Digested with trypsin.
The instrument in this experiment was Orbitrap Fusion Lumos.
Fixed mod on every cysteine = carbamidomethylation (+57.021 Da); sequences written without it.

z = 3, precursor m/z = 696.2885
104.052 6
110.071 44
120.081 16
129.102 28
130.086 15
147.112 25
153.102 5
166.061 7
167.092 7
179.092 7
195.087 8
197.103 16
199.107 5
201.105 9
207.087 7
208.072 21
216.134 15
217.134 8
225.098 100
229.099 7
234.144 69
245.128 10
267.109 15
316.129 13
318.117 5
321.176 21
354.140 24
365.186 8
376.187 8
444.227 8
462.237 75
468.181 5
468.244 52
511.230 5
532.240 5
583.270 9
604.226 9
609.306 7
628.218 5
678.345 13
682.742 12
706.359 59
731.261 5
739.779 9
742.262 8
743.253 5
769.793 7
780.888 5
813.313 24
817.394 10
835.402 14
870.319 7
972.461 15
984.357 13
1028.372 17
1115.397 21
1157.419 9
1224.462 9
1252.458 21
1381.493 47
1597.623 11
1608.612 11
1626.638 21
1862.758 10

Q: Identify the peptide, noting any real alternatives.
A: SHENCNQNMHEPFPMSK - 0.99

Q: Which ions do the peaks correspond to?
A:
mz,ion
104.052,immonium M
110.071,immonium H
120.081,immonium F
129.102,y1-H2O
130.086,y1-NH3
147.112,y1
197.103,a2
201.105,int(PM-CO)
207.087,b2-H2O
216.134,y2-H2O
217.134,int(PF-CO)
225.098,b2
229.099,int(PM)
234.144,y2
245.128,int(PF)
267.109,int(HE)
354.140,b3
365.186,y3
444.227,y4-H2O
462.237,y4
468.181,b4
511.230,int(HEPF)
609.306,y5
628.218,b5
682.742,b11-NH3 2+
706.359,y6
731.261,b12-NH3 2+
739.779,b12 2+
742.262,b6
813.313,b13 2+
817.394,y7-H2O
835.402,y7
870.319,b7
972.461,y8
984.357,b8
1115.397,b9
1224.462,a10
1252.458,b10
1381.493,b11
1862.758,y15

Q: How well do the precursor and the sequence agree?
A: The error is -0.9 ppm, given a calculated m/z of 696.2891.

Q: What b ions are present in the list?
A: b2, b3, b4, b5, b6, b7, b8, b9, b10, b11, b12 and b13.

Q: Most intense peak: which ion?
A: m/z 225.098 is due to b2, that is, the first 2 residues (SH), charge 1+.